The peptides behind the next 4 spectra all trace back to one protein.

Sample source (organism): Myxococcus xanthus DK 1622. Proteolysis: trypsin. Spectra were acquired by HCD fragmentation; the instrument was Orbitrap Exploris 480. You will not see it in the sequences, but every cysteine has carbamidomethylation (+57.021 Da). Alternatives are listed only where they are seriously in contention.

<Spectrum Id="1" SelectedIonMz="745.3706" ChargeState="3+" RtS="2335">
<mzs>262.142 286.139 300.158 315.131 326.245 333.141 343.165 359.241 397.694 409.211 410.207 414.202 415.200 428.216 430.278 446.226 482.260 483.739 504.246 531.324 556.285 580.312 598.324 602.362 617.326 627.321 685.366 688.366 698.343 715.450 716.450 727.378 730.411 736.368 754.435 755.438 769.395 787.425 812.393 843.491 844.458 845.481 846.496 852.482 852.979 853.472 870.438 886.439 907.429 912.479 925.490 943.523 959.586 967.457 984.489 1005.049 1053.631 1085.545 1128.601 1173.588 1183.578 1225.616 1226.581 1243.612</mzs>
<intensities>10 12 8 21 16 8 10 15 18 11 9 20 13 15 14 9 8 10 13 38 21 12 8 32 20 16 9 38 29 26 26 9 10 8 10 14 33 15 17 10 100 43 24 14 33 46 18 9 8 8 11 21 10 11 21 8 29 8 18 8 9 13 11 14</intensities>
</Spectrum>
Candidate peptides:
1. STGSILGIDFGTTNTAAAFFDK, probability 0.99
Identified fragments: y2 262.142; b4-H2O 315.131; b4 333.141; y3 409.211; b5-H2O 428.216; b5 446.226; y9-H2O(2+) 483.739; y4 556.285; b7-H2O 598.324; y5 627.321; y6 698.343; y7 769.395; b9 844.458; y8 870.438; y17-NH3(2+) 886.439; y9-NH3 967.457; y9 984.489; y10 1085.545; y12-H2O 1225.616; y12-NH3 1226.581; y12 1243.612

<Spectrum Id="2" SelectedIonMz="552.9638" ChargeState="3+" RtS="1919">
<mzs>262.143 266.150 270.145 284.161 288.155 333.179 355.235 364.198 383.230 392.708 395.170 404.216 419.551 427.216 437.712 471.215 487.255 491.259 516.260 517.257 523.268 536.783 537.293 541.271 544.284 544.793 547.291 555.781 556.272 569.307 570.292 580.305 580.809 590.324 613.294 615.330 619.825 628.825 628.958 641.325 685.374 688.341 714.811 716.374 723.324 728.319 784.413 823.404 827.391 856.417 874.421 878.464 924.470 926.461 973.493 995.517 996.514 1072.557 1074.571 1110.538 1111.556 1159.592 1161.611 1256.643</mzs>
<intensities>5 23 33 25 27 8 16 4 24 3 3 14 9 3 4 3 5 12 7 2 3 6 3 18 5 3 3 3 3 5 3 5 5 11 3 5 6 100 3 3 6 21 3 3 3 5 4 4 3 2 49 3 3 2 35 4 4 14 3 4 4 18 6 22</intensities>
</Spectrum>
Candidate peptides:
1. SVTLPSVVWFHAADK, probability 0.99
Identified fragments: y2 262.143; PSV-H2O internal 266.150; b3-H2O 270.145; PSV internal 284.161; b3 288.155; y3 333.179; b4-H2O 383.230; HAAD internal 395.170; y4 404.216; y7(2+) 437.712; WFH internal 471.215; y8(2+) 487.255; y5-H2O 523.268; y9(2+) 536.783; y5 541.271; parent-NH3(3+) 547.291; PSVVW internal 569.307; y10(2+) 580.305; y10(2+)+i 580.809; y11-H2O(2+) 619.825; y11(2+) 628.825; y12(2+) 685.374; y6 688.341; PSVVWF internal 716.374; y7-H2O 856.417; y7 874.421; y8 973.493; y9 1072.557; y10 1159.592; y11 1256.643

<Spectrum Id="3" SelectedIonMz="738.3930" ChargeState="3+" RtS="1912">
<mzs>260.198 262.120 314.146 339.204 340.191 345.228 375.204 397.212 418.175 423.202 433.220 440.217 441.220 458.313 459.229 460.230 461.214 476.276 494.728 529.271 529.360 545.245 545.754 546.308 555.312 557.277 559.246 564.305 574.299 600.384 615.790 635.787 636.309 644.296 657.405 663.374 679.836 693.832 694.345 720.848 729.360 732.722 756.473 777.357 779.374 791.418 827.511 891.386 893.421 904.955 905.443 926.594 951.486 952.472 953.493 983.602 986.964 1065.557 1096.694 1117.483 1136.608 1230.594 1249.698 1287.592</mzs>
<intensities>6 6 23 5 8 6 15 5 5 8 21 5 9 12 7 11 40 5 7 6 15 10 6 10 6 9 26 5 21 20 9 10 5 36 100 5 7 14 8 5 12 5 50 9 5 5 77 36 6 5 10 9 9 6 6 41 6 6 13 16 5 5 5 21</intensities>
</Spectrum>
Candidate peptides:
1. MSSDKEVNPELGVAVGAAILGR, probability 0.99
Identified fragments: y3 345.228; PELG internal 397.212; EVNP internal 440.217; y4 458.313; b9(2+) 494.728; b10(2+) 559.246; y6 600.384; b11(2+) 615.790; b12-NH3(2+) 635.787; b12(2+) 644.296; y7 657.405; b13(2+) 693.832; b14-NH3(2+) 720.848; b14(2+) 729.360; parent-NH3(3+) 732.722; y8 756.473; b7 777.357; y9 827.511; b8 891.386; y10 926.594; y11 983.602; y12 1096.694; b10 1117.483; b12 1287.592

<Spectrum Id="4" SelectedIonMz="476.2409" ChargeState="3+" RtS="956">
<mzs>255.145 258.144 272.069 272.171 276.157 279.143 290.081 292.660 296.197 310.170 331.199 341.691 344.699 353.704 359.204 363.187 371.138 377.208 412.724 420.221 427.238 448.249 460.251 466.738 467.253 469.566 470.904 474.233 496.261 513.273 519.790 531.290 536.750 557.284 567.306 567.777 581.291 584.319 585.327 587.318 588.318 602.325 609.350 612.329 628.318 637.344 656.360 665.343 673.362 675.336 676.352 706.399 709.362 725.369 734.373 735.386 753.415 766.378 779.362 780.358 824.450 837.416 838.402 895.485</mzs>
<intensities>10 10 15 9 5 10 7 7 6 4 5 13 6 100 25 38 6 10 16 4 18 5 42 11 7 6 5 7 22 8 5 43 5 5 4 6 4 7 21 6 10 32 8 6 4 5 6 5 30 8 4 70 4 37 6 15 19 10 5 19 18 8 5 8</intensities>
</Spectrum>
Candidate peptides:
1. ECVLTVPAHASSR, probability 0.99
Identified fragments: b2-H2O 272.069; y5(2+) 279.143; b2 290.081; y7(2+) 363.187; b3-H2O 371.138; y8(2+) 412.724; y4 420.221; y10(2+) 519.790; y5 557.284; y6 628.318; y7 725.369; y8 824.450
Likely also present: VFPLHSPR/2 at m/z 476.77, with y2 272.171; y3 359.204; y4 496.261; y5 609.350; y6 706.399

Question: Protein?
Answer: DnaK family protein (MXAN_5159, Q1D211).

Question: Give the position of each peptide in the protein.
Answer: STGSILGIDFGTTNTAAAFFDK (2-23), SVTLPSVVWFHAADK (36-50), ECVLTVPAHASSR (140-152), MSSDKEVNPELGVAVGAAILGR (357-378).

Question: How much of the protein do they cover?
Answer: Coverage 14% (72/504 residues).